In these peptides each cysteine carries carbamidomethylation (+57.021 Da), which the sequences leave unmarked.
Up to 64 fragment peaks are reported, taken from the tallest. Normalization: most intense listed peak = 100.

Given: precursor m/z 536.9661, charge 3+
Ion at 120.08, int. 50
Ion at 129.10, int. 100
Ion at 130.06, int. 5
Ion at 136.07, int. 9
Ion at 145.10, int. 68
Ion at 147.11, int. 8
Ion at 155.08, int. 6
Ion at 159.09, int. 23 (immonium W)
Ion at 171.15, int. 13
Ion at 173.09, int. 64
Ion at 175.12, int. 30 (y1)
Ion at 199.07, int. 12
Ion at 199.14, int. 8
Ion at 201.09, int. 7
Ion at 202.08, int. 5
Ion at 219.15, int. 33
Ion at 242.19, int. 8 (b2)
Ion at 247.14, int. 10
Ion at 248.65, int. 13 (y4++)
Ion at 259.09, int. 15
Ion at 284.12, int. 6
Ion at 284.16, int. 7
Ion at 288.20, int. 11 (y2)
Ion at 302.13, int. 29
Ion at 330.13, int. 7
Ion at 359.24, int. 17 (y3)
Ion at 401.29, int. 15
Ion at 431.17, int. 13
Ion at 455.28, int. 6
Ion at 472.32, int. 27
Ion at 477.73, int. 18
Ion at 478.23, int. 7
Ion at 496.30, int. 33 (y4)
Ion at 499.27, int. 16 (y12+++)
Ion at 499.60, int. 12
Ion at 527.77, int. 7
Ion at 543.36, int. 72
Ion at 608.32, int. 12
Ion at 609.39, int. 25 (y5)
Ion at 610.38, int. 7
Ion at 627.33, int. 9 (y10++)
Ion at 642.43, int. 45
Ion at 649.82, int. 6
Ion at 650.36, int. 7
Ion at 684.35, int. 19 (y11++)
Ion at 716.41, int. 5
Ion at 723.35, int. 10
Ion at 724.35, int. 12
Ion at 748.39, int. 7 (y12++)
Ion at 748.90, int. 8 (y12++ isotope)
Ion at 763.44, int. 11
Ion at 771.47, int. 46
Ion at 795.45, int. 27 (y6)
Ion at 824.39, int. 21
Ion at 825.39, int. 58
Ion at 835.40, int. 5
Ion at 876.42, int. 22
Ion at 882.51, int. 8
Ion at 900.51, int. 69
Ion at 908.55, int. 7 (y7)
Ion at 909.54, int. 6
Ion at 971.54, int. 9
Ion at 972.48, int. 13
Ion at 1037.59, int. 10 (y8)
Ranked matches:
1) IKNSEELWLHAIR: 99%
Mods: none; Molecular formula: C73H117N21O20; Error: -1.2 ppm; Bond coverage: 11 of 12

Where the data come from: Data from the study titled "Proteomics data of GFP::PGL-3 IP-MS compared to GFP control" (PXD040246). The sample was taken from Caenorhabditis elegans. Recorded for this sample: material: embryos; treatment: heat stress (26 °C); extract: GFP-Trap immunoprecipitation. Cleaved with trypsin. Fragmentation was carried out by HCD, with Orbitrap Exploris 480 as the instrument.